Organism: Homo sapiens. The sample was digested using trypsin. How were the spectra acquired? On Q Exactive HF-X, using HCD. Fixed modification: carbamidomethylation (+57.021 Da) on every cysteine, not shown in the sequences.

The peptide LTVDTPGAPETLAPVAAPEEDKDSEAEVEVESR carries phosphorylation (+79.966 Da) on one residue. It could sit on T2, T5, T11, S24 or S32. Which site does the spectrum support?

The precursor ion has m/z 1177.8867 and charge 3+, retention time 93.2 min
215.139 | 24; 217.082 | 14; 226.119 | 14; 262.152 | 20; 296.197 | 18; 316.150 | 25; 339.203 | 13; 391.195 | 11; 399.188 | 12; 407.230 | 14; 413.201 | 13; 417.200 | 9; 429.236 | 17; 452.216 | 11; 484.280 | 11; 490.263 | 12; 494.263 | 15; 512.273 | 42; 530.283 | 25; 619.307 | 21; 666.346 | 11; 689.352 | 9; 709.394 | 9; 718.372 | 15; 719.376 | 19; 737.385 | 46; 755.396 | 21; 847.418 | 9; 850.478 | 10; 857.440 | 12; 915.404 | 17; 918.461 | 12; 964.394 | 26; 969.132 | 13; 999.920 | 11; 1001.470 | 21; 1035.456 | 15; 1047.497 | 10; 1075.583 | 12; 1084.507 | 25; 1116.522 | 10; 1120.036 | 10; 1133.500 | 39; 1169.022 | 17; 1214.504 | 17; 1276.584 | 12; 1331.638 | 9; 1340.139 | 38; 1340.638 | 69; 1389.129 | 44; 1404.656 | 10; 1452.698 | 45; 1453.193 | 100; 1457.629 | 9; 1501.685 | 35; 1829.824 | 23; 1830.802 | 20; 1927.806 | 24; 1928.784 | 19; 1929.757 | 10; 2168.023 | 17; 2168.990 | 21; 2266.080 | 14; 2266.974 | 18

LTVDTPGAPETLAPVAAPEEDKDS[+79.9663]EAEVEVESR, modified at S24. Take y2 at 262.152, y5 at 619.307 and y6 at 718.372: this evidence fits S24 and not S32. Ion(s) y16^2+ at 964.394, y20^2+ at 1133.500 and y16 at 1927.806: match for S24, no match for T11. Looking at y20^2+ at 1133.500, y25^2+ at 1389.129 and y28^2+ at 1501.685, the match is with S24, not with T5.

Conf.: 99%
Interpreted peaks: 215.139 b2; 217.082 internal-DT; 226.119 internal-PGA; 262.152 y2; 296.197 b3-18; 316.150 internal-TVD; 339.203 internal-APVA; 391.195 y3; 399.188 internal-APET; 413.201 internal-VDTP; 417.200 internal-TVDT; 429.236 b4; 452.216 internal-PGAPE; 490.263 y4; 512.273 b5-18; 530.283 b5; 619.307 y5; 666.346 b7-18; 718.372 y6; 737.385 b8-18; 755.396 b8; 847.418 y7; 915.404 y16-98^2+; 918.461 y8; 964.394 y16^2+; 999.920 y17^2+; 1047.497 y9; 1084.507 y20-98^2+; 1116.522 y10-98; 1120.036 y21-98^2+; 1133.500 y20^2+; 1169.022 y21^2+; 1214.504 y10; 1340.139 y25-98^2+; 1340.638 y25-98^2+ M+1; 1389.129 y25^2+; 1452.698 y28-98^2+; 1453.193 y28-98^2+ M+1; 1457.629 y12; 1501.685 y28^2+; 1829.824 y16-98; 1927.806 y16; 2168.023 y20-98